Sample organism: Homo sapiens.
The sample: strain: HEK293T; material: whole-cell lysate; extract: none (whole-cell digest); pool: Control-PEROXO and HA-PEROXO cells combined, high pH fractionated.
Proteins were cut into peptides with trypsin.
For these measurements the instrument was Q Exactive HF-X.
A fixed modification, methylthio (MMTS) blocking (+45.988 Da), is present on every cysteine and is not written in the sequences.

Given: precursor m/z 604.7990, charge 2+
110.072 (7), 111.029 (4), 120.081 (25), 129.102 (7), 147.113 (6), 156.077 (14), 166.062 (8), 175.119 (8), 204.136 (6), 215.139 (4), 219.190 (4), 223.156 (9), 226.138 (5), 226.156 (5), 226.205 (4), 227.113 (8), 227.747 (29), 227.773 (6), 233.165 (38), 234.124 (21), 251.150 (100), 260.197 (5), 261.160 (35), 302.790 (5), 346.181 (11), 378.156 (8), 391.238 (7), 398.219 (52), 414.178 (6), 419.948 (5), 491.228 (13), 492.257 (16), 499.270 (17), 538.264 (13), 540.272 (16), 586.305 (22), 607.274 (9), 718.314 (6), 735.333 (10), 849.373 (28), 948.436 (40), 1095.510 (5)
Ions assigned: 147.113 -> y1+ +K, 204.136 -> y2+ +G, 607.274 -> y6+, 735.333 -> y7+ +Q, 849.373 -> y8+ +N, 948.436 -> y9+ +V, 1095.510 -> y10+ +F, 261.160 -> b2+ +IF, 129.102 -> y1-H2O+, 718.314 -> y7-NH3+, 233.165 -> a2+, 120.081 -> Imm-F
Candidate sequences:
- IFVNQDSNSGK, almost certain, 99%
Mods: none
Calculated monoisotopic mass: 1207.5833 Da
Explained intensity: 33%
Bonds covered: 7 of 10
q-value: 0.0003
Protein match: Meckelin (TMEM67, Q5HYA8)